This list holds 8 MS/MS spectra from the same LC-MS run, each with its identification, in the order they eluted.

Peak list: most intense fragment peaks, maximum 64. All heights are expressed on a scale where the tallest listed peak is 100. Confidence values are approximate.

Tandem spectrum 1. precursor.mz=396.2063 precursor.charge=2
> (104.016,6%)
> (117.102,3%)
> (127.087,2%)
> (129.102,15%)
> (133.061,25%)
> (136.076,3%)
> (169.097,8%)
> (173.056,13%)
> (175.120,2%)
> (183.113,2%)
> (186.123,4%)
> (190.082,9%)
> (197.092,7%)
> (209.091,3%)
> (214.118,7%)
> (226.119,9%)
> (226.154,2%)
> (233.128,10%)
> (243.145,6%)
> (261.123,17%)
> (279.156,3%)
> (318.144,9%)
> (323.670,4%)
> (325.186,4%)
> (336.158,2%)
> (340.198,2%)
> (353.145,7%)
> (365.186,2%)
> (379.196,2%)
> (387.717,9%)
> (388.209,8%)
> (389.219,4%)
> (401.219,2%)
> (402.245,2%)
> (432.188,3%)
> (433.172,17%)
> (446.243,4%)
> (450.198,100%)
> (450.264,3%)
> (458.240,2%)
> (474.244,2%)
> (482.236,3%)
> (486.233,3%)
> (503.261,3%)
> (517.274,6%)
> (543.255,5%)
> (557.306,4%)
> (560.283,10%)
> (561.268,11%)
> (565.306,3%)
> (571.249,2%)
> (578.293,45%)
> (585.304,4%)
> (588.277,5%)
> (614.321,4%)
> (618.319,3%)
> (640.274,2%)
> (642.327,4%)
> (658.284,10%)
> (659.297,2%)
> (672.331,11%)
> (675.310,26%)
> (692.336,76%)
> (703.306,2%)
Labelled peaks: {"y1": 133.061, "imm(Y)": 136.076, "y2-NH3": 173.056, "a2": 186.123, "y2": 190.082, "b2-NH3": 197.092, "b2": 214.118, "int KP": 226.154, "int PY-CO": 233.128, "int NK": 243.145, "int PY": 261.123, "int PYG": 318.144, "b3-NH3": 325.186, "int NKP": 340.198, "y3": 353.145, "int KPY": 389.219, "y4-H2O": 432.188, "y4-NH3": 433.172, "int KPYG": 446.243, "y4": 450.198, "int NKPY": 503.261, "y5-NH3": 561.268, "y5": 578.293, "b5-NH3": 585.304, "b6-NH3": 642.327, "y6-NH3": 675.310, "y6": 692.336}
Peptide: VNKPYGN, 0.99

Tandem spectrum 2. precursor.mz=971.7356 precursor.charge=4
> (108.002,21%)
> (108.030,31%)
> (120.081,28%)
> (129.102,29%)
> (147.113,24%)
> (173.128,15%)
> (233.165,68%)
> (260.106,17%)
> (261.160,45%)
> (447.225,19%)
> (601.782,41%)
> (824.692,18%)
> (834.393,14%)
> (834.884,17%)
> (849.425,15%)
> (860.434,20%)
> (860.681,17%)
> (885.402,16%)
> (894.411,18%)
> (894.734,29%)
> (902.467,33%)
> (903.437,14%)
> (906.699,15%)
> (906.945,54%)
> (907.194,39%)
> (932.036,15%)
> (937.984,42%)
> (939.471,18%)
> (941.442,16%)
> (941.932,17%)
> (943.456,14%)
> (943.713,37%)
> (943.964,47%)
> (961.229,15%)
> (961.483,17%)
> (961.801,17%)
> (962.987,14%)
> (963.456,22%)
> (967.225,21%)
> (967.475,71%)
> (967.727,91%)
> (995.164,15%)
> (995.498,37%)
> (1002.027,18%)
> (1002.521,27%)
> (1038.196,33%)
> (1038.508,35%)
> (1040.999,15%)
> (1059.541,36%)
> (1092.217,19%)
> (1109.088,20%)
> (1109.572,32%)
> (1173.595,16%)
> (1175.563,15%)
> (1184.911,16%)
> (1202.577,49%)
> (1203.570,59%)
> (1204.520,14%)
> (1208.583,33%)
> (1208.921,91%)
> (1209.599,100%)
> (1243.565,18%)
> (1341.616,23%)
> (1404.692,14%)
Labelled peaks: {"imm(F)": 120.081, "y1-H2O": 129.102, "y1": 147.113, "a2": 233.165, "b2": 261.160, "b4": 447.225, "b14^2+": 834.393, "y16^2+": 902.467, "y32^4+": 906.699, "y32^4+ 13C": 906.945, "y32^4+ 13C2": 907.194, "y17^2+": 937.984, "b16^2+": 941.442, "y26^3+": 961.483, "precursor-H2O^4+": 967.225, "precursor-NH3^4+": 967.475, "precursor-NH3^4+ 13C": 967.727, "y27^3+": 995.164, "y27^3+ 13C": 995.498, "y18^2+": 1002.027, "y18^2+ 13C": 1002.521, "b18^2+": 1040.999, "y19^2+": 1059.541, "y29^3+": 1092.217, "y20^2+": 1109.088, "y21^2+": 1173.595, "y31^3+": 1184.911, "y32^3+": 1208.583, "b32^3+": 1208.921, "y12": 1404.692}
Peptide: LFADYYKTHEAQAEVDKAAQTVQETNNTRAETIK, 0.90

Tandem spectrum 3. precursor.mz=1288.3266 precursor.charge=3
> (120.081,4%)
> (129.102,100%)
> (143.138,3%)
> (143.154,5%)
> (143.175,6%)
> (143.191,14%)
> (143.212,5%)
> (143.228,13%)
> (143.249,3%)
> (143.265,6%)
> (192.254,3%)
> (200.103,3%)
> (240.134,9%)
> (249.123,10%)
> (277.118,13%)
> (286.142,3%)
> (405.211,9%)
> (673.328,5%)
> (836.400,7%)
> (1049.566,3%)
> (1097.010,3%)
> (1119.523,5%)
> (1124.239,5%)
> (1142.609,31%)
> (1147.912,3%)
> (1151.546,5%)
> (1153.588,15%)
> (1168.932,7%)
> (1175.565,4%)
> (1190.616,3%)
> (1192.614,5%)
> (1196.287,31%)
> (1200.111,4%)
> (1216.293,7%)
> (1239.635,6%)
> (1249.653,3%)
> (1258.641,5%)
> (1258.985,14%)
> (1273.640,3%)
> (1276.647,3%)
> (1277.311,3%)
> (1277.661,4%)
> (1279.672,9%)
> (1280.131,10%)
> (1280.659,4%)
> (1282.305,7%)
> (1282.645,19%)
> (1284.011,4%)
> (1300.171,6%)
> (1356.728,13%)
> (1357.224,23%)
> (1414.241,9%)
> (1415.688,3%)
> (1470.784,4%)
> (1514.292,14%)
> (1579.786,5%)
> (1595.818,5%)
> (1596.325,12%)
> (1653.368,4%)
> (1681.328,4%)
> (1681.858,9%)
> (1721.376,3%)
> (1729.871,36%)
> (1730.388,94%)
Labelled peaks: {"imm(F)": 120.081, "y2-H2O": 200.103, "a2": 249.123, "b2": 277.118, "b3": 405.211, "b6": 673.328, "b7": 836.400, "y19^2+": 1049.566, "y21^2+": 1142.609, "b10": 1151.546, "y11-H2O": 1153.588, "y33^3+": 1196.287, "y22^2+": 1200.111, "y23^2+": 1249.653, "precursor-H2O^3+": 1282.305, "precursor-NH3^3+": 1282.645, "y24^2+": 1300.171, "y25^2+": 1356.728, "y25^2+ 13C": 1357.224, "y26^2+": 1414.241, "y27^2+": 1470.784, "y28^2+": 1514.292, "b14": 1579.786, "y29^2+": 1595.818, "y29^2+ 13C": 1596.325, "y31^2+": 1681.328, "y32-NH3^2+": 1721.376, "y32^2+": 1729.871}
Peptide: FEKPGNYSIDLTVDGELASRVPFRVVQVQEEAAQA, 0.90

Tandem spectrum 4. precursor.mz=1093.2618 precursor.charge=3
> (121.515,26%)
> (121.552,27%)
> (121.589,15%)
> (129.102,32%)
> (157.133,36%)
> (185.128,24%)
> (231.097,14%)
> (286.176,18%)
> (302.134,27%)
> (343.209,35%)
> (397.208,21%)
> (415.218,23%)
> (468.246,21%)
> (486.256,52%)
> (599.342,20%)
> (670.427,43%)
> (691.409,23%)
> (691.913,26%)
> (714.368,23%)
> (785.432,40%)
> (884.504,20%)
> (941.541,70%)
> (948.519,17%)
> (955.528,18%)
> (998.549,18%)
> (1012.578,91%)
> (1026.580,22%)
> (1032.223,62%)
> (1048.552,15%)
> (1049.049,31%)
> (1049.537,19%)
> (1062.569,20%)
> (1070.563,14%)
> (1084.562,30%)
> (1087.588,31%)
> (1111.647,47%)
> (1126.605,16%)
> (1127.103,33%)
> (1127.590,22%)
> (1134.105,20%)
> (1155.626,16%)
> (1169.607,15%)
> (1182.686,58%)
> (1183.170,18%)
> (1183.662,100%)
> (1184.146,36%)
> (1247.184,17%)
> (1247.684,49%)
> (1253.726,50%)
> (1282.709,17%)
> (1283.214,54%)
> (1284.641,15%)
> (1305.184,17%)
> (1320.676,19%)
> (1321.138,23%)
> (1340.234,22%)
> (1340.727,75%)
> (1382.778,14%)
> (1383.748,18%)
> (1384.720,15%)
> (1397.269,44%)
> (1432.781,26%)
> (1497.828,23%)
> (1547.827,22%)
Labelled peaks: {"a2": 157.133, "b2": 185.128, "int TE": 231.097, "b3": 286.176, "int TEA": 302.134, "y3": 343.209, "b4-H2O": 397.208, "b4": 415.218, "b5-H2O": 468.246, "b5": 486.256, "b6": 599.342, "y6": 670.427, "y14^2+": 691.409, "y14^2+ 13C": 691.913, "b7": 714.368, "y8": 884.504, "y9": 941.541, "y10": 1012.578, "b10": 1026.580, "b20^2+": 1048.552, "b20^2+ 13C": 1049.049, "precursor-NH3^3+": 1087.588, "y11": 1111.647, "y22^2+": 1126.605, "y22^2+ 13C": 1127.103, "b11": 1155.626, "y12": 1182.686, "b25^2+": 1247.184, "b25^2+ 13C": 1247.684, "y13": 1253.726, "y25^2+": 1282.709, "y26^2+": 1340.234, "b13": 1383.748}
Peptide: AITEALDAKLEEVQAQADKAAVAGVDLTLPAR, 0.99

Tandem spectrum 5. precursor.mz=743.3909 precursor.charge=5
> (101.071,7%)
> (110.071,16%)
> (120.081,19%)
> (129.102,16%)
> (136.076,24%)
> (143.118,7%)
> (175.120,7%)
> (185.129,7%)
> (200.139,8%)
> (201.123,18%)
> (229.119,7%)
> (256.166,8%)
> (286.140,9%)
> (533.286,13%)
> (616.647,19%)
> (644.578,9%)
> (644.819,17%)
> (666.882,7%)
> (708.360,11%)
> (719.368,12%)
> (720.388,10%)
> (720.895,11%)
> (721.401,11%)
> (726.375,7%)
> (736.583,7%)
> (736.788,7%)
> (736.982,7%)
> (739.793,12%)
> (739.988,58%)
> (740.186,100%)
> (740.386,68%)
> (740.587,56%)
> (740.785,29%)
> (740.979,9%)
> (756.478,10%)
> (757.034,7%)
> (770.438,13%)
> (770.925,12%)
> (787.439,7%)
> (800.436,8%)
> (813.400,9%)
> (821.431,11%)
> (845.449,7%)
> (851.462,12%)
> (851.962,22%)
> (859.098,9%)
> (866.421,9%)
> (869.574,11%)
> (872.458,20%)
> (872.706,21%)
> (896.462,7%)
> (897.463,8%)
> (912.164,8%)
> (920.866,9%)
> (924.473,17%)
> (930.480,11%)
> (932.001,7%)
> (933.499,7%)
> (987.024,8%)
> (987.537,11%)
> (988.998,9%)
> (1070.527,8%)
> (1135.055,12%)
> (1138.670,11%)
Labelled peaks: {"a1": 101.071, "imm(H)": 110.071, "imm(F)": 120.081, "imm(Y)": 136.076, "y1": 175.120, "a2": 200.139, "y4": 533.286, "y15^3+": 616.647, "b13^2+": 666.882, "y5": 719.368, "y11^2+": 726.375, "precursor-H2O^5+": 739.793, "precursor-NH3^5+": 739.988, "precursor-NH3^5+ 13C": 740.186, "precursor-NH3^5+ 13C2": 740.386, "precursor-NH3^5+ 13C3": 740.587, "b16^2+": 787.439, "y21^3+": 813.400, "y22^3+": 859.098, "y6": 866.421, "y15^2+": 924.473, "b18^2+": 933.499, "y16^2+": 988.998, "y17^2+": 1070.527, "b11": 1138.670}
Peptide: QVAARPLAFLAHGLGAYEGPELRDAKDFWNMLR, 0.90

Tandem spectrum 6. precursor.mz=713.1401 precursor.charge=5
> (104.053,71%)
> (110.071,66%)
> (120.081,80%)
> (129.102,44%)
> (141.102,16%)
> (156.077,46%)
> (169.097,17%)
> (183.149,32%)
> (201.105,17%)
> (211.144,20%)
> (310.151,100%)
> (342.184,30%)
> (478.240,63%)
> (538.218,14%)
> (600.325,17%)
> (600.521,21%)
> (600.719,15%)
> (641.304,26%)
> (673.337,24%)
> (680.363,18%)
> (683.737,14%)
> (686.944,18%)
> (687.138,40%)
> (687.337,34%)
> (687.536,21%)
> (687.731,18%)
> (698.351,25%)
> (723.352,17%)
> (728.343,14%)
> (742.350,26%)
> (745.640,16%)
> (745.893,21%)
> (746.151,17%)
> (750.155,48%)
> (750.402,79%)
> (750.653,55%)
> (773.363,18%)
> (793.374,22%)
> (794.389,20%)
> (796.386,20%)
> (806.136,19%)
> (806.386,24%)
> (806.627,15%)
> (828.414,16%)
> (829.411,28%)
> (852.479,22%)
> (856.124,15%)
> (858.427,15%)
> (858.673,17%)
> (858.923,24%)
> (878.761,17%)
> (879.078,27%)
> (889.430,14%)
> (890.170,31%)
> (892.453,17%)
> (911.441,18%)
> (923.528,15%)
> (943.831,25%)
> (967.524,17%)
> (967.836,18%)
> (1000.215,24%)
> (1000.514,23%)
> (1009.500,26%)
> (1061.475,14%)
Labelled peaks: {"imm(M)": 104.053, "imm(H)": 110.071, "imm(F)": 120.081, "y1": 156.077, "a2": 201.105, "y3": 310.151, "b3": 342.184, "y5": 478.240, "y6": 641.304, "b6": 698.351, "y7": 742.350, "b14^2+": 773.363, "y14^2+": 796.386, "b8-NH3": 911.441}
Peptide: MPILENMVAGDKMDPVSAAHDLLSHFTYPAPGH, 0.90

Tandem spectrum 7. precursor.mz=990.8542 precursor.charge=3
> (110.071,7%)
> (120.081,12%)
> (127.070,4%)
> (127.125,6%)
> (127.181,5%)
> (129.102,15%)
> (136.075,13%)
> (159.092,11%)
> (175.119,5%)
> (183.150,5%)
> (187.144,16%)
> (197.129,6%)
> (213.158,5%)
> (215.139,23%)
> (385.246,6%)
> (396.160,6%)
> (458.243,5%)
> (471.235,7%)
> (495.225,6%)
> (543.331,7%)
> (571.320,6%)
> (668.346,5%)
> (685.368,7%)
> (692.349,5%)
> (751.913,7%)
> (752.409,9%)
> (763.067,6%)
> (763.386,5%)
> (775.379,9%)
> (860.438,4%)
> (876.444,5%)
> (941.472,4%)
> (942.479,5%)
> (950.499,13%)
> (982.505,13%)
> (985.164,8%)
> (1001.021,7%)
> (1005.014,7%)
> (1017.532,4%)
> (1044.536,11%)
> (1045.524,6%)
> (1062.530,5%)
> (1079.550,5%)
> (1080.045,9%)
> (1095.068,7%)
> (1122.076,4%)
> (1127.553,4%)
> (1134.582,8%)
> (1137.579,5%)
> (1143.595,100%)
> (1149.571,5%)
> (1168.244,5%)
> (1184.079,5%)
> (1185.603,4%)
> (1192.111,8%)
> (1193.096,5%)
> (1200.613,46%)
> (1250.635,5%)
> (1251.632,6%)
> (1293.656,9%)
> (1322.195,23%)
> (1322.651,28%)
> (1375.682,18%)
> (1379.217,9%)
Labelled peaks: {"imm(H)": 110.071, "imm(F)": 120.081, "y1-H2O": 129.102, "imm(W)": 159.092, "a2": 187.144, "b2-H2O": 197.129, "b2": 215.139, "b4": 385.246, "int LGWN": 471.235, "a5": 543.331, "b5": 571.320, "b6-NH3": 668.346, "b6": 685.368, "y15^2+": 950.499, "precursor-NH3^3+": 985.164, "y16^2+": 1001.021, "y17^2+": 1044.536, "y18^2+": 1095.068, "b20-NH3^2+": 1134.582, "y19^2+": 1143.595, "y20-NH3^2+": 1192.111, "y20^2+": 1200.613, "y21^2+": 1293.656}
Peptide: TLLGWNPTSTPFEELVRIMVRHDMK, 0.90

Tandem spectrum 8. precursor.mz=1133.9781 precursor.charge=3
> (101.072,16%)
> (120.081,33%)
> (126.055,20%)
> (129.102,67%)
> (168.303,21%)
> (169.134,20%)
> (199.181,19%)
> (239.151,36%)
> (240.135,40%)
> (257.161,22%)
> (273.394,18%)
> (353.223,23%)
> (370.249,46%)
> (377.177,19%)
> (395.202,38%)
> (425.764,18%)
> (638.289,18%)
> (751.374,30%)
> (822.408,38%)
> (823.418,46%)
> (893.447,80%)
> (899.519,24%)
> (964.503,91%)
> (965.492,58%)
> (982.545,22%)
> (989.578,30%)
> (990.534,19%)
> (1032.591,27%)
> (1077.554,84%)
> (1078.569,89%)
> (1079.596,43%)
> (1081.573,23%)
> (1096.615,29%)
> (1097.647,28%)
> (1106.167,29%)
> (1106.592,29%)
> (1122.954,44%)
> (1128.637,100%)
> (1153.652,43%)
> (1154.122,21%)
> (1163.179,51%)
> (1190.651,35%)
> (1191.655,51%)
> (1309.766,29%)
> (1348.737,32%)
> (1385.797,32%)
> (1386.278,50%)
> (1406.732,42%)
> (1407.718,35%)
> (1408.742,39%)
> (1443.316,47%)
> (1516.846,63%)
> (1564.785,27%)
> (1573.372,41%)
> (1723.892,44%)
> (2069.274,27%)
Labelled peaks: {"a1": 101.072, "b2-H2O^2+": 120.081, "b2-H2O": 239.151, "b2-NH3": 240.135, "b2": 257.161, "b3-NH3": 353.223, "b3": 370.249, "y3": 395.202, "y5": 638.289, "y6": 751.374, "y7": 822.408, "y8": 893.447, "b20-NH3^2+": 1032.591, "y10": 1077.554, "b21-H2O^2+": 1096.615, "b22-NH3^2+": 1153.652, "y11": 1190.651, "y11 13C": 1191.655, "y13": 1406.732, "y15": 1564.785}
Peptide: QKLFNGPIVVLINKLSASASEILAAALQDYGR, 0.90

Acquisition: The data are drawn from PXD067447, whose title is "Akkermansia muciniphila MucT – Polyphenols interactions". The sample was obtained from Akkermansia muciniphila ATCC BAA-835. Proteins were subjected to digestion with trypsin. Instrument and fragmentation method: Orbitrap Exploris 480, HCD.